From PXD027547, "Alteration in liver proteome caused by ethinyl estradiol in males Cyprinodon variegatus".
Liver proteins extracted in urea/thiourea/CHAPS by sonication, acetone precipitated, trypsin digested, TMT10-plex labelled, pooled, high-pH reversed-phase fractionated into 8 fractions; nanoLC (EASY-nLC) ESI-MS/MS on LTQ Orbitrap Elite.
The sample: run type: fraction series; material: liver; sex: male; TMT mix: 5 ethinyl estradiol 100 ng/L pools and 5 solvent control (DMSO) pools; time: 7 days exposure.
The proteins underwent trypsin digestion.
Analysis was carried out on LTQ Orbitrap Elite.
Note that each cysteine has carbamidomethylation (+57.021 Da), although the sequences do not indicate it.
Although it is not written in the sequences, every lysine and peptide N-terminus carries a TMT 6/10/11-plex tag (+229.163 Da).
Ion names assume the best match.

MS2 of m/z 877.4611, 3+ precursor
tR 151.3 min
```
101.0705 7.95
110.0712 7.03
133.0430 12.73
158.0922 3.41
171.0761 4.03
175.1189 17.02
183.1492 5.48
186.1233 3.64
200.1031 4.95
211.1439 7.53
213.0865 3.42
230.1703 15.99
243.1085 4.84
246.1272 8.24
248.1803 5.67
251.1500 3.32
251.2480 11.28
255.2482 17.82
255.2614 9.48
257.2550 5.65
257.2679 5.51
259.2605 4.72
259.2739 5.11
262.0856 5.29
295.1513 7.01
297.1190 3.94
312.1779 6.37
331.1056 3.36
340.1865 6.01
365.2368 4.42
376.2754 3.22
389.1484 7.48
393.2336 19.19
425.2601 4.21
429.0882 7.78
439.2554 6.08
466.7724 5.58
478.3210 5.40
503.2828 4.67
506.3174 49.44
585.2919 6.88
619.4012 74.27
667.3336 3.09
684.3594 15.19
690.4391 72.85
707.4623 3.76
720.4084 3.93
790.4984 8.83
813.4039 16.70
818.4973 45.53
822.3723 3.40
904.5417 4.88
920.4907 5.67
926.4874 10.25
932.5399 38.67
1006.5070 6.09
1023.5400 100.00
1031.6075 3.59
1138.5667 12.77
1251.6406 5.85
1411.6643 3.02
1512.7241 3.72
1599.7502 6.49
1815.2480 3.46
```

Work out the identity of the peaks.
175.1189 -> y1 | 312.1779 -> y2 | 425.2601 -> y3 | 585.2919 -> y4 | 684.3594 -> y5 | 813.4039 -> y6 | 926.4874 -> y7 | 1023.5400 -> y8 | 1138.5667 -> y9 | 1251.6406 -> y10 | 1512.7241 -> y12 | 1599.7502 -> y13 | 393.2336 -> b1 | 506.3174 -> b2 | 619.4012 -> b3 | 690.4391 -> b4 | 818.4973 -> b5 | 932.5399 -> b6 | 1031.6075 -> b7 | 158.0922 -> y1-NH3 | 295.1513 -> y2-NH3 | 667.3336 -> y5-NH3 | 365.2368 -> a1 | 478.3210 -> a2 | 790.4984 -> a5 | 904.5417 -> a6 | 183.1492 -> int(PL-CO) | 200.1031 -> int(AQ) | 211.1439 -> int(PL) | 213.0865 -> int(DP) | 243.1085 -> int(QN) | 251.1500 -> int(LH) | 262.0856 -> int(TC) | 340.1865 -> int(PLE) | 389.1484 -> int(CID) | 439.2554 -> int(IDPL) | 101.0705 -> immonium Q | 110.0712 -> immonium H | 133.0430 -> immonium C(cam) | 230.1703 -> whole tag

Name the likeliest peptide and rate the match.
YLLAQNVSTCIDPLEVCLHR
Estimated confidence: very strong

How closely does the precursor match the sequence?
Since the calculated m/z is 877.4592, the error works out to +2.1 ppm.

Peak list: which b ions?
b1, b2, b3, b4, b5, b6 and b7.

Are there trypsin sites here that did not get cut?
None were missed.

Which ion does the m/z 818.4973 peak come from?
That peak, m/z 818.4973, is b5: the first 5 residues (YLLAQ), charge 1+.